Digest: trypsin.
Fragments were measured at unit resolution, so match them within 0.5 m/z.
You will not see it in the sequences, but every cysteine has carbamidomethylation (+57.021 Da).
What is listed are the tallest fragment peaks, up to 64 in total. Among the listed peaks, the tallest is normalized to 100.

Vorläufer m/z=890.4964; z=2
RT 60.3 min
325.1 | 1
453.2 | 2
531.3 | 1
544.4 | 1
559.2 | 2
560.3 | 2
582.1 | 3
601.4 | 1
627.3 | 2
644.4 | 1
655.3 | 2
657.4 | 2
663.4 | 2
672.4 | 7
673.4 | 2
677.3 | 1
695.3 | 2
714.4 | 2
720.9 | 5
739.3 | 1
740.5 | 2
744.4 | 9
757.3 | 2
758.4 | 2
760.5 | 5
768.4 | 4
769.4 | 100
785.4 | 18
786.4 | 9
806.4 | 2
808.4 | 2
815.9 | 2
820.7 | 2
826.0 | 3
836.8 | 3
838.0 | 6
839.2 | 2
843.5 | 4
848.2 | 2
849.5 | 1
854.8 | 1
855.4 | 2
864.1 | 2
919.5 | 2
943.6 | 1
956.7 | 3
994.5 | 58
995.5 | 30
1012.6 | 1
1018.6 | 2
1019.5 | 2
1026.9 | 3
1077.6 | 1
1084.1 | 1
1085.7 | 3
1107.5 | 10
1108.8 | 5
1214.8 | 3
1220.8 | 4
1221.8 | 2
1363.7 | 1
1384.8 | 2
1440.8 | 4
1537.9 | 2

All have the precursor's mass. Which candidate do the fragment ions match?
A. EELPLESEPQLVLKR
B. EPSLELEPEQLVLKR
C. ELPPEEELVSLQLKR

The answer is C. Count the b and y ions that match: 2 for A, 2 for B and 14 for C.

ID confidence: 0.99
Identified fragments: {"544.4": "y4", "672.4": "y11^2", "695.3": "b6", "720.9": "y12^2", "744.4": "y6", "760.5": "y13-H2O^2", "769.4": "y13^2", "826.0": "y14^2", "843.5": "y7", "956.7": "y8", "1085.7": "y9", "1214.8": "y10", "1440.8": "y12", "1537.9": "y13"}